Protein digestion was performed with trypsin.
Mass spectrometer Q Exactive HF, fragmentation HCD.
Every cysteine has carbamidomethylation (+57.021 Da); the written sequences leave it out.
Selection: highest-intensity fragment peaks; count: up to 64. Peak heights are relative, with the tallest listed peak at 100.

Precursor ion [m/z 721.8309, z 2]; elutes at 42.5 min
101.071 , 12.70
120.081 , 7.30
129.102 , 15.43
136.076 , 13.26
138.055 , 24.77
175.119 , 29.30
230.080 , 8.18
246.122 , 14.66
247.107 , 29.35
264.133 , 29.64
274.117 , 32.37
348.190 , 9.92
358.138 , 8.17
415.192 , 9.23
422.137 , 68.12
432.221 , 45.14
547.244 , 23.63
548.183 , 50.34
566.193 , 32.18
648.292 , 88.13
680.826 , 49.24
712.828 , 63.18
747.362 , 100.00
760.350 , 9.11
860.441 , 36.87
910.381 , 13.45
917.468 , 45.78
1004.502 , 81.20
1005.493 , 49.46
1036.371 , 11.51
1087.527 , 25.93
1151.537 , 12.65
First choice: QYM[Oxidation]SGLVTDQER
Chance of being right: 99%
Close rivals: none in contention
PTMs: oxidation on M3
Molecular formula: C59H95N17O23S
Calculated monoisotopic mass: 1441.6507 Da
Mass error: -2.4 ppm
Explained intensity: 69%
Neutral mass: 1441.647 Da
Stretches of unproven order: Q1-Y2, Q10-E11
Explained peaks:
* 175.12 = y1
* 432.22 = y3
* 547.24 = y4
* 648.29 = y5
* 747.36 = y6
* 860.44 = y7
* 917.47 = y8
* 1004.50 = y9
* 1151.54 = y10
* 415.19 = y3-NH3
* 274.12 = b2-H2O
* 422.14 = b3-NH3
* 566.19 = b5-NH3
* 101.07 = a1
* 264.13 = a2
* 712.83 = precursor-H2O^2+
* 136.08 = Y immonium